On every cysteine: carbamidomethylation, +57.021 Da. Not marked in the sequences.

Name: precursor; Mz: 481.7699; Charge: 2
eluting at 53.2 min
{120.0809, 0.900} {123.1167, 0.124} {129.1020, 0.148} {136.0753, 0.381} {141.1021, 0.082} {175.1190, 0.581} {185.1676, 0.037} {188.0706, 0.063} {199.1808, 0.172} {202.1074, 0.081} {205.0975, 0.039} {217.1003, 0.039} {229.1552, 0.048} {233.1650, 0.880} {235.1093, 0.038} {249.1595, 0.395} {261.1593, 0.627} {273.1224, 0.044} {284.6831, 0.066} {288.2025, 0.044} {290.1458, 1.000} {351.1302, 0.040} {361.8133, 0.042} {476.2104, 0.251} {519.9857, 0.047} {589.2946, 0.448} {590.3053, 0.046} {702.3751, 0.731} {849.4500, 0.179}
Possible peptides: {"IFLIADDR": "very strong, 99%"}
PTMs: none; Precursor mass error: +2.0 ppm; Intensity explained: 74%; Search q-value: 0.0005; Precursor neutral mass: 961.525 Da
Peak labels:
y1+: 175.1190
y2+: 290.1458
y4+: 476.2104
y5+: 589.2946
y6+: 702.3751
y7+: 849.4500
b2+: 261.1593
y2-NH3+: 273.1224
a2+: 233.1650
imm. F: 120.0809

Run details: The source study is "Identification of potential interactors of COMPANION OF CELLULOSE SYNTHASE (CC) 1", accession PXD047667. The sample is from Arabidopsis thaliana. The sample: material: seedlings; time: 10 days growth; medium: liquid half-strength Murashige and Skoog with 1% sucrose; extract: microsomal fraction, anti-GFP immunoprecipitation. Proteins were cut into peptides with trypsin. Data were collected with HCD fragmentation on Q Exactive HF.